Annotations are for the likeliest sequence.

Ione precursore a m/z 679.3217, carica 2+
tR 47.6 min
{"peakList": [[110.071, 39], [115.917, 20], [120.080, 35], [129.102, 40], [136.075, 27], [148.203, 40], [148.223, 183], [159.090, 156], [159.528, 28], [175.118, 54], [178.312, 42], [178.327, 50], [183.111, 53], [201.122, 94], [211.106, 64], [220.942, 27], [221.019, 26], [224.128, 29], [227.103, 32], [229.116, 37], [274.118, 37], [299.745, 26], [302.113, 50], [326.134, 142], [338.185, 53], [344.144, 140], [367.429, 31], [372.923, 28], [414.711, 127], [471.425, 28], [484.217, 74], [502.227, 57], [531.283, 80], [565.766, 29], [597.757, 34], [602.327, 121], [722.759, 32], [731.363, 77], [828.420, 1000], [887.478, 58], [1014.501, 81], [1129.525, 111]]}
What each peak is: 828.420: y8; 159.090: W immonium; 326.134: b3-H2O; 344.144: b3; 414.711: y8++; 602.327: y6; 1129.525: y10; 201.122: a2; 1014.501: y9; 531.283: y5; 731.363: y7; 484.217: internal WPEA; 211.106: b2-H2O; 175.118: y1; 302.113: internal DW; 274.118: internal DW-CO; 229.116: b2; 227.103: internal PE
Candidate peptides: {"EVDWPEAPATSR": "very high, 99%"}
Modified residues: none | Formula: C59H88N16O21 | Calculated monoisotopic mass: 1356.6310 Da | Mass error: -1.6 ppm | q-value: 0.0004 | Precursor neutral mass: 1356.629 Da | Residues whose order the peaks leave open: E1-V2, P8-S11

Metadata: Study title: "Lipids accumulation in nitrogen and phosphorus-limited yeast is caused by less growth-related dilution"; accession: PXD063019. The study covers Yarrowia lipolytica and Rhodotorula toruloides. The sample: strain: IFO0880; material: cells; method: label-free data-dependent acquisition, Orbitrap Fusion Lumos. Enzyme: trypsin. Fragmentation: HCD.